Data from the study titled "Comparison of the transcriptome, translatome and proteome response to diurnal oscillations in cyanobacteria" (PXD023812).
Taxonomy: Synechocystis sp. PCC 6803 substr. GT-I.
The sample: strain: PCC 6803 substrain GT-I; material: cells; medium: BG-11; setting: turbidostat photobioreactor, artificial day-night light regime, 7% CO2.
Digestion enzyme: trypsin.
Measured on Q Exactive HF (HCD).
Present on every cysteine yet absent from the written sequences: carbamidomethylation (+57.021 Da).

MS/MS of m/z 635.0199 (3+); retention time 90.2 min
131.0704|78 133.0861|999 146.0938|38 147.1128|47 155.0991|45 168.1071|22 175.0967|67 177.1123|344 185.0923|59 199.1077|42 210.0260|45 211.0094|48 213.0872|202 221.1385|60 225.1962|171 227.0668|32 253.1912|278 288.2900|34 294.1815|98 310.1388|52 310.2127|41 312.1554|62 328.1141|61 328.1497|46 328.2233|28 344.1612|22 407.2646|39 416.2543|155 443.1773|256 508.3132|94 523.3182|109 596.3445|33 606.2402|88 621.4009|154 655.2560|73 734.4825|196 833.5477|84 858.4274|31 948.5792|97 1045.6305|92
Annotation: 147.1128 (y1) | 294.1815 (y2) | 407.2646 (y3) | 508.3132 (y4) | 621.4009 (y5) | 734.4825 (y6) | 833.5477 (y7) | 948.5792 (y8) | 1045.6305 (y9) | 523.3182 (y9^2) | 253.1912 (b2) | 416.2543 (b3) | 858.4274 (b7) | 596.3445 (b5-18) | 225.1962 (a2) | 310.1388 (internal PTE-18) | 310.2127 (internal LLT-18) | 312.1554 (internal PDV) | 328.1141 (internal DPD) | 328.1497 (internal PTE) | 328.2233 (internal LLT) | 443.1773 (internal PTED) | 655.2560 (internal PTEDPD)
First choice: [+26.0157]-ILYPTEDPDVLLTIFK (confidence 85%)
Intensity explained: 51%
Cleavages seen: 11 of 15
Observed mass: 1902.038 Da
Order taken from the database: I1-L2, P4-D7